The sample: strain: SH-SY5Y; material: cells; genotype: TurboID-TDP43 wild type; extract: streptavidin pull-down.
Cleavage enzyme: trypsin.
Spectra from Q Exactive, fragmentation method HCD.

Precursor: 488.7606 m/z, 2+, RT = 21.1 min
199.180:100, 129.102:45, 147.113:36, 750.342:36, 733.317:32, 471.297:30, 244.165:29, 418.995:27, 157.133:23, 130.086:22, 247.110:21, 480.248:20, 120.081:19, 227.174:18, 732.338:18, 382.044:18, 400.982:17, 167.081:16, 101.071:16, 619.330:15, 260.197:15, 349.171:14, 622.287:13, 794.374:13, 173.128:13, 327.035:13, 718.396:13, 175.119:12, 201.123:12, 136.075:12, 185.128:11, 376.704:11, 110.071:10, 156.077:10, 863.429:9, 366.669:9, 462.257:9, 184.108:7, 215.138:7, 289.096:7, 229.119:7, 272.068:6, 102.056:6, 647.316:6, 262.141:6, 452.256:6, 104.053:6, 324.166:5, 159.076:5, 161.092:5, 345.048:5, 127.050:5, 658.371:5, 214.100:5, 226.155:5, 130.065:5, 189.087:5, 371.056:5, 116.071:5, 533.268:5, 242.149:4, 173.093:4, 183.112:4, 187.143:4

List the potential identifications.
LIQC[+57.0215]LSDK
Match confidence: 99%

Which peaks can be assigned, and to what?
a2 at 199.180 | y1-H2O at 129.102 | y1 at 147.113 | y6 at 750.342 | y6-NH3 at 733.317 | y1-NH3 at 130.086 | p-NH3++ at 480.248 | b2 at 227.174 | y6-H2O at 732.338 | imm Q at 101.071 | y3 at 349.171 | y5 at 622.287 | y7 at 863.429 | y6-H2O++ at 366.669 | y4 at 462.257 | y2 at 262.141

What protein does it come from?
Transportin-1 (TNPO1, Q92973), residues 451 to 458 (shared; other genes: 1).